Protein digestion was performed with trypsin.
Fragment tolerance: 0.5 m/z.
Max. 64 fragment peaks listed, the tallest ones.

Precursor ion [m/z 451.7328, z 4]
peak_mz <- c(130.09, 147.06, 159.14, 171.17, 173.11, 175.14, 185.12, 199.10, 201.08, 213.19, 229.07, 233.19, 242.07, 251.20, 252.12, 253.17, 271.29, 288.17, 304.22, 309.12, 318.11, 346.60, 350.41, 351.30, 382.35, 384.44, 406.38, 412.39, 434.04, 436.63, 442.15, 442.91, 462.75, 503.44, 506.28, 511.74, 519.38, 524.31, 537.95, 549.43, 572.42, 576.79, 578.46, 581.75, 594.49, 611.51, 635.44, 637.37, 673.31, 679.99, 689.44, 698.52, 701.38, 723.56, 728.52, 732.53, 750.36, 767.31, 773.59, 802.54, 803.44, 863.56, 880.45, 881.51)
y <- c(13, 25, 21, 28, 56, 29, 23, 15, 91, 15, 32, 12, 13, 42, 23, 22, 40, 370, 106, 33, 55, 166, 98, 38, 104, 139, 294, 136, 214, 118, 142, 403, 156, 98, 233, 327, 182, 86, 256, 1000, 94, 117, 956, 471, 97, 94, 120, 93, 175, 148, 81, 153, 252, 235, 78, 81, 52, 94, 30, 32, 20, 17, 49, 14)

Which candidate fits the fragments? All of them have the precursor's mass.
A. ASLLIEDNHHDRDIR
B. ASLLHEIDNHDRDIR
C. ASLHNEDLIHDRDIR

C, which is ASLHNEDLIHDRDIR. A count of matched b and y ions gives 12 for A, 15 for B and 19 for C.

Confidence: very strong, 99%
Annotation:
mz,ion
175.14,y1
288.17,y2
406.38,y6^2
462.75,y7^2
309.12,y7^3
519.38,y8^2
576.79,y9^2
698.52,y11^2
511.74,y12^3
549.43,y13^3
578.46,y14^3
159.14,b2
767.31,b7
384.44,b7^2
880.45,b8
701.38,b12^2
506.28,b5-NH3 or b13^3
881.51,b8 iso1